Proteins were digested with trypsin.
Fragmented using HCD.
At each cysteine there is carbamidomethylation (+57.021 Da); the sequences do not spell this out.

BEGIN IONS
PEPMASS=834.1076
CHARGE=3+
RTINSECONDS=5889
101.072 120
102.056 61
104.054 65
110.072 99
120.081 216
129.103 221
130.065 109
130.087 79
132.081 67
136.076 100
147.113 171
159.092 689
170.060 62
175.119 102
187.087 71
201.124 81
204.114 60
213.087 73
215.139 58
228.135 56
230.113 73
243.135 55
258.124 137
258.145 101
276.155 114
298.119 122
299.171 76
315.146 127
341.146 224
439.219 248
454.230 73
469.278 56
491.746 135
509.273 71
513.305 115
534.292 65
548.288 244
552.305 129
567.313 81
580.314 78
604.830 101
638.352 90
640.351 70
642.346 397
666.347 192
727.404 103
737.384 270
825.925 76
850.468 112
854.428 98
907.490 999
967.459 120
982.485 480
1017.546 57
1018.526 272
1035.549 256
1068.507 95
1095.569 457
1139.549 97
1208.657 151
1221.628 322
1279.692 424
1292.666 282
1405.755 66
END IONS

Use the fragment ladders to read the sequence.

Precursor (3+) at m/z 834.1076: neutral mass 2499.301 Da.

Reading from the C-terminal end, the y series starts at water plus a proton (19.018):
y1 147.113: +128.095 = K
y2 276.155: +129.042 = E
y3 439.219: +163.064 = Y
y4 552.305: +113.086 = L/I
y5 666.347: +114.042 = N
y6 737.384: +71.037 = A
y7 850.468: +113.084 = L/I
y8 907.490: +57.022 = G
y9 1035.549: +128.059 = Q
y10 1221.628: +186.079 = W
y11 1292.666: +71.038 = A
y12 1405.755: +113.089 = L/I
Between the last y ion and the whole peptide (MH+): 1094.55 = residues not identified by this step

Start at 1.007 (a proton) and follow the b series from the N-terminus:
b ion 513.305: +512.298 = residues not identified by this step
b ion 642.346: +129.041 = E
b ion 854.428: +212.082 = a gap that could be D + P
b ion 982.485: +128.057 = Q
b ion 1095.569: +113.084 = L/I
b ion 1208.657: +113.088 = L/I
b ion 1279.692: +71.035 = A

Together the steps give (512.298 Da)E(212.082 Da)QLLAWQGLANLYEK, with each open stretch written as its mass. Leu and Ile weigh the same, so both are written L.

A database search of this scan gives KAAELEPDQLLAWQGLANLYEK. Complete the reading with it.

512.298 Da is KAAEL, whose residues add up to 512.296.
212.082 Da is PD, whose residues add up to 212.080.
Peptide mass: 2499.301 Da (calculated).

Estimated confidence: 0.99
Ion assignments: {"imm. Q": 101.072, "imm. E": 102.056, "y_1-H2O": 129.103, "y_1-NH3": 130.087, "imm. Y": 136.076, "y_1": 147.113, "imm. W": 159.092, "internal PD": 213.087, "internal EL-CO": 215.139, "internal NL": 228.135, "internal EL": 243.135, "internal AW": 258.124, "y_2-H2O": 258.145, "y_2": 276.155, "internal QGL": 299.171, "internal WQ": 315.146, "internal PDQ": 341.146, "y_3": 439.219, "internal PDQL": 454.230, "b_9²⁺": 491.746, "y_9-H2O²⁺": 509.273, "b_5": 513.305, "y_4-H2O": 534.292, "b_10²⁺": 548.288, "y_4": 552.305, "internal PDQLL": 567.313, "b_11²⁺": 604.830, "internal PDQLLA": 638.352, "b_12²⁺": 640.351, "b_6": 642.346, "y_5": 666.347, "y_6": 737.384, "b_15²⁺": 825.925, "y_7": 850.468, "b_8": 854.428, "y_8": 907.490, "b_9": 982.485, "y_9-H2O": 1017.546, "y_9-NH3": 1018.526, "y_9": 1035.549, "b_10": 1095.569, "b_11": 1208.657, "y_10": 1221.628, "b_12": 1279.692, "y_11": 1292.666, "y_12": 1405.755}